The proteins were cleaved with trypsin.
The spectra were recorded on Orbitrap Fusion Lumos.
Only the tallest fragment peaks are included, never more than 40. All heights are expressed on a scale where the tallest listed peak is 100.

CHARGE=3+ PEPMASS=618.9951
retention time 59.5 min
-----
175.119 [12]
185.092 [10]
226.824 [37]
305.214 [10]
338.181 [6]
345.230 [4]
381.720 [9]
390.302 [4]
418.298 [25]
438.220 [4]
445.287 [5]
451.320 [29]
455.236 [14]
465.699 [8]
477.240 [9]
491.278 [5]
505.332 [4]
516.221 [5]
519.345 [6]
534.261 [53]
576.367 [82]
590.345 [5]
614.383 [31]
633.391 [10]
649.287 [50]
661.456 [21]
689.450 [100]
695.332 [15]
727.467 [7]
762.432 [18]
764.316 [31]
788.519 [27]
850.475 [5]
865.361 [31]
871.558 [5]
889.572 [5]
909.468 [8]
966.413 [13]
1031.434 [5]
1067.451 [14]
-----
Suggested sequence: (tmtpro)-LTGIVTTTDN(deam)GGSTGR (0.99)
Mods: a TMTpro tag on the N-terminus and deamidation on N10
Calculated monoisotopic mass: 1853.9655 Da
Backbone bonds with an ion: 12 of 15
What each peak is:
175.119	y1 +R
477.240	y5
534.261	y6 +G
649.287	y7 +N(deam)
764.316	y8 +D
865.361	y9 +T
966.413	y10 +T
1067.451	y11 +T
418.298	b1 +(tmtpro)-L
519.345	b2 +T
576.367	b3 +G
689.450	b4 +I
788.519	b5 +V
889.572	b6 +T
871.558	b6-H2O
390.302	a1
661.456	a4
305.214	whole tag